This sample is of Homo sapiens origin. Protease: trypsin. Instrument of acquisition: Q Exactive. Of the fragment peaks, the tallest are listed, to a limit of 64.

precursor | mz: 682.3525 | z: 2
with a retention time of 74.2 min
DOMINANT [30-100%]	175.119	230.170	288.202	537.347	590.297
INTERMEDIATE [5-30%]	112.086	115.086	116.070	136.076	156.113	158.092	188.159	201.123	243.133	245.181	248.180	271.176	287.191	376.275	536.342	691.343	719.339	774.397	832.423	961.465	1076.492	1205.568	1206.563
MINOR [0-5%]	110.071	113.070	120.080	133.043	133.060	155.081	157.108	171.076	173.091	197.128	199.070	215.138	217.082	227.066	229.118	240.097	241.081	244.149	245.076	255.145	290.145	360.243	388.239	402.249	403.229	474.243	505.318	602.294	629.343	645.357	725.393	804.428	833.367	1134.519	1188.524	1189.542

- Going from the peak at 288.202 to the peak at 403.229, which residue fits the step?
  The peaks are 115.027 apart, matching aspartate (D) with residue mass 115.027.

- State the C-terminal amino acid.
  Residue: arginine (R).

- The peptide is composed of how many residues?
  10 residues in total.

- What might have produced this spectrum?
  (tmt)-GTSDELEDLR (90%)

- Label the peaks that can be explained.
  y2+ (288.20), y1+ (175.12), cleaved tag (230.17), b4+ (590.30), b5+ (719.34), b8+ (1076.49), y1-NH3+ (158.09), y2-NH3+ (271.18), y6+ (774.40), int. DL-CO (201.12), a5+ (691.34), b1+ (287.19), b6+ (832.42), b7+ (961.47), int. EL (243.13), imm. R-NH3 (112.09), int. DE (245.08), b2+ (388.24), y5+ (645.36), a6+ (804.43), int. DE-CO (217.08), int. DE-H2O (227.07), a2+ (360.24), y3+ (403.23), int. DL (229.12), y1-H2O+ (157.11), int. EL-CO (215.14)

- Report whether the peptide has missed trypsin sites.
  None were missed.